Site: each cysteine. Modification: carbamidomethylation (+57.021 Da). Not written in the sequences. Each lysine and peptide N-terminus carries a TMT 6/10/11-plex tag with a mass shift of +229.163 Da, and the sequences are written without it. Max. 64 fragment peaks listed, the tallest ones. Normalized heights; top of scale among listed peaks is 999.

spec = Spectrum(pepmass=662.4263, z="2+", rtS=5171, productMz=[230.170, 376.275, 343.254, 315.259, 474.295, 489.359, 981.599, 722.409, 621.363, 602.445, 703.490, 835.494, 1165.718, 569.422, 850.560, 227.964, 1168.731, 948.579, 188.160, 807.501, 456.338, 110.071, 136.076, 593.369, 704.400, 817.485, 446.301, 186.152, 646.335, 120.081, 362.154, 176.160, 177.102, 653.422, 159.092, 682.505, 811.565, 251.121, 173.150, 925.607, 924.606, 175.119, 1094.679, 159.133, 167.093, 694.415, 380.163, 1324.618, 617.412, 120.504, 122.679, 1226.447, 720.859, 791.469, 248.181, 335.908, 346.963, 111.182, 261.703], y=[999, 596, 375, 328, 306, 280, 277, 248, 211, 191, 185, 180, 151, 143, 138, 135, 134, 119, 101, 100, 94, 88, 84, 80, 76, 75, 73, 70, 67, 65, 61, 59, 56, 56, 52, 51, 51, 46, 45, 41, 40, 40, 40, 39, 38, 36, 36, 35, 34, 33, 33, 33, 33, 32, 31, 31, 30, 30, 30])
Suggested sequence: IMFTIIK (prob. 0.99)
Mods: only the fixed ones
Calculated mass: 1322.8402 Da
Matched intensity: 71%
Bonds covered: 6 of 6
Precursor neutral mass: 1322.838 Da
Order taken from the database: none
Identified fragments: y1 = 376.275, y2 = 489.359, y3 = 602.445, y4 = 703.490, y5 = 850.560, y6 = 981.599, b1 = 343.254, b2 = 474.295, b3 = 621.363, b4 = 722.409, b5 = 835.494, b6 = 948.579, b4-H2O = 704.400, b5-H2O = 817.485, a1 = 315.259, a2 = 446.301, a3 = 593.369, a4 = 694.415, a5 = 807.501, precursor-H2O²⁺ = 653.422, internal MFT-H2O = 362.154, internal MFT = 380.163, immonium F = 120.081, cleaved tag = 230.170

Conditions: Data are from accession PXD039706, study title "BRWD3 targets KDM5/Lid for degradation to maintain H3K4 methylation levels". Organism: Drosophila melanogaster. Sample conditions: material: embryos; time: 18-24 h after egg laying; extract: anti-HA immunoprecipitation; mixed conditions: BRWD3-HA IP and Oregon-R control IP, 3 replicates each. The peptides come from proteins digested with trypsin. Fragmentation: HCD; instrument: Orbitrap Fusion.